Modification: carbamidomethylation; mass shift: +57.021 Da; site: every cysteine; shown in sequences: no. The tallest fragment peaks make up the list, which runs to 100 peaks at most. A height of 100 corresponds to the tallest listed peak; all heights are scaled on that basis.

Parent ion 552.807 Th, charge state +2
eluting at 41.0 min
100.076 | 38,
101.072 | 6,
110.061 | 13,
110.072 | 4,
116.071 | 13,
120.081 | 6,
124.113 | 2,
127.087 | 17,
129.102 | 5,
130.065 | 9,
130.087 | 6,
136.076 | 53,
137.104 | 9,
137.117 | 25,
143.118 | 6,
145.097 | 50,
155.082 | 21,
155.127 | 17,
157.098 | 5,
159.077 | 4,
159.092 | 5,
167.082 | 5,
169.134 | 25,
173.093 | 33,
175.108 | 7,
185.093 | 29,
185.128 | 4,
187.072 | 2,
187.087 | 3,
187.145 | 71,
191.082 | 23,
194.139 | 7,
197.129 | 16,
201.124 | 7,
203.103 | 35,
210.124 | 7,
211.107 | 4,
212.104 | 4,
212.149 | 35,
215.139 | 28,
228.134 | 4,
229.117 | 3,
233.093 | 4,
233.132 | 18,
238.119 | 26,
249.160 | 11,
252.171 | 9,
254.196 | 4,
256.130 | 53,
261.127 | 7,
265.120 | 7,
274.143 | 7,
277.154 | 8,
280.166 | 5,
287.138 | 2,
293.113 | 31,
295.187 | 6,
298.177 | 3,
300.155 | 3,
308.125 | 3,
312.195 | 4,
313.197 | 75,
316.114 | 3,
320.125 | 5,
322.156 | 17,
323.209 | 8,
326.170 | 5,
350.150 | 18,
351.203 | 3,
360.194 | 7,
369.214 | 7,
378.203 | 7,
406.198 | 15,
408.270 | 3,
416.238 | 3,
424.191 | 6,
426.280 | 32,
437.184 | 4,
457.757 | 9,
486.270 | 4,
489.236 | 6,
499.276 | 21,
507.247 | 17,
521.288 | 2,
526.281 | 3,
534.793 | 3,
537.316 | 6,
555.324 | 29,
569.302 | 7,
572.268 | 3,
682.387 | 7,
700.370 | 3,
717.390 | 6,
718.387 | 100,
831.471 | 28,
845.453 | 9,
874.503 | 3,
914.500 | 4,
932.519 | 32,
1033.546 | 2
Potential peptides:
1) TAIK[Label:13C(6)15N(2)]DCPVGK[Label:13C(6)15N(2)], 30%
2) something else, 70%
Measured neutral mass: 1103.599 Da
Ions assigned: y1 = 155.127 | y2 = 212.149 | y4 = 408.270 | y8 = 932.519 | b2 = 173.093 | b5 = 537.316 | y1-H2O = 137.117 | y2-H2O = 194.139 | y8-H2O²⁺ = 457.757 | b2-H2O = 155.082 | a2 = 145.097

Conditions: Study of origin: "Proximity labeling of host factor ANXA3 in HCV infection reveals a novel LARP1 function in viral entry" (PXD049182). Conditions of this sample: organism: Homo sapiens; hepatitis C virus; strain: Huh7.5; material: cell lysate streptavidin pull-down; extract: biotinylated proteins, streptavidin enrichment, in-gel trypsin digest. The peptides result from digestion with trypsin. Instrument and fragmentation method: Q Exactive, HCD.